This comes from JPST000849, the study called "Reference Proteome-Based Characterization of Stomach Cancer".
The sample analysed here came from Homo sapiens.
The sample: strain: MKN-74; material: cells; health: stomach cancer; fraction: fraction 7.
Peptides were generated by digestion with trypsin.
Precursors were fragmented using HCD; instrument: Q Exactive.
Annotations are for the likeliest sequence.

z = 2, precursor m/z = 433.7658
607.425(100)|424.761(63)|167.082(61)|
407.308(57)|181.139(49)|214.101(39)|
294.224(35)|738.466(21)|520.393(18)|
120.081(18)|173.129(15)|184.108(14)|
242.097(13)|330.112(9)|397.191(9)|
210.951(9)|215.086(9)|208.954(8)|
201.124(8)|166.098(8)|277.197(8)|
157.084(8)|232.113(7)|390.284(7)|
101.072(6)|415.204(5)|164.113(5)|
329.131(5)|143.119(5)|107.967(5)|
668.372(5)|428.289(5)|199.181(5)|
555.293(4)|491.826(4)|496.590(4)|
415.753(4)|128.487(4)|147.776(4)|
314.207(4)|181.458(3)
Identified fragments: 101.07 a1 | 164.11 y1-NH3 | 173.13 internal-SL-CO | 181.14 y1 | 201.12 internal-SL | 232.11 a2 | 242.10 b2-H2O | 277.20 y2-NH3 | 294.22 y2 | 314.21 internal-SLL | 329.13 b3-H2O | 330.11 b3-NH3 | 390.28 y3-NH3 | 407.31 y3 | 424.76 parent-H2O 2+ | 520.39 y4 | 555.29 b5-H2O | 607.43 y5 | 738.47 y6
Leading candidate: QMSLLLR[Label:13C(6)]
Certainty: 0.99
Not ruled out: none
Cleavages seen: 6 of 6 | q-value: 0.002 | Protein: ATP synthase F(1) complex subunit alpha, mitochondrial (ATP5F1A, P25705) | Protein's organism: Homo sapiens | Measured neutral mass: 865.517 Da